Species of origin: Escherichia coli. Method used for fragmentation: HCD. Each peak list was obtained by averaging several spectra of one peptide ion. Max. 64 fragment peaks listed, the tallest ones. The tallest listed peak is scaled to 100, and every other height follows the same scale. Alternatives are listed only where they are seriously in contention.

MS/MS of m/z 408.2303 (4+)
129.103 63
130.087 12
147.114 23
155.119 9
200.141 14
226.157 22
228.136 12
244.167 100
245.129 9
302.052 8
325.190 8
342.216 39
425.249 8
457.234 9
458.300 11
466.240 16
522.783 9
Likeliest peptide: KAAAM[+15.9949]ANKELQTIPK, 99%
Modifications: oxidation on M5 | Elemental formula: C70H124N20O22S | Explained intensity: 92% | Backbone bonds with an ion: 8 of 14 | Protein's organism: Escherichia coli
Fragment assignments:
129.103 → y1-H2O
130.087 → y1-NH3
147.114 → y1
200.141 → b2
226.157 → y2-H2O
244.167 → y2
245.129 → b5++
325.190 → b4-NH3
342.216 → b4
425.249 → b5-CH4SO
457.234 → b9-H2O++
458.300 → y4
466.240 → b9++
522.783 → b10++